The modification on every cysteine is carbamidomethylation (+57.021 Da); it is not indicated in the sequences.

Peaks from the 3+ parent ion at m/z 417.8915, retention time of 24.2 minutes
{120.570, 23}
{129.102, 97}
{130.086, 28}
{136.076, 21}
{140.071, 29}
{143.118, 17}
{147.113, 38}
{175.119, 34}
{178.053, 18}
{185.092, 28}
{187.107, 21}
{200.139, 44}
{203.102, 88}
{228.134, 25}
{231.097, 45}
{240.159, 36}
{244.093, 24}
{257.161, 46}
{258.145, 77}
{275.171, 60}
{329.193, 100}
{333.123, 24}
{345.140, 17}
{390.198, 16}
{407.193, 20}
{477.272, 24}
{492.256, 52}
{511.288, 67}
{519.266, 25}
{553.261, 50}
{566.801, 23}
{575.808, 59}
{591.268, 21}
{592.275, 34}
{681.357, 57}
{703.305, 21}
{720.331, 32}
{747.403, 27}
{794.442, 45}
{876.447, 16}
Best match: TENLIKYDQK
Posterior probability: 0.99
Competing matches: n/a
Modifications: none
Molecular formula: C55H90N14O19
Calculated monoisotopic mass: 1250.6507 Da
Precursor error: +1.6 ppm
Intensity explained: 62%
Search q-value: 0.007
Organism: Caenorhabditis elegans
Observed mass: 1250.653 Da
Order not shown by the fragments: none
Matched peaks: 129.102 (y1-H2O), 130.086 (y1-NH3), 136.076 (imm. Y), 147.113 (y1), 200.139 (int(NL-CO)), 203.102 (a2), 228.134 (int(NL)), 231.097 (b2), 244.093 (int(EN)), 257.161 (y2-H2O), 258.145 (y2-NH3), 275.171 (y2), 345.140 (b3), 390.198 (y3), 407.193 (int(KYD)), 511.288 (y8 2+), 553.261 (y4), 566.801 (y9-H2O 2+), 575.808 (y9 2+), 681.357 (y5), 794.442 (y6)

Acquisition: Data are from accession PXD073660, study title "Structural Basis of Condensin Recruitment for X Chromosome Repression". Sample source (organism): Caenorhabditis elegans. Experimental condition: treatment: BS3 cross-linking; dose: 0.5 mM BS3; extract: in-gel trypsin digest of cross-linked bands. Proteins were cut into peptides with trypsin. The experiment used Orbitrap Ascend as its mass spectrometer.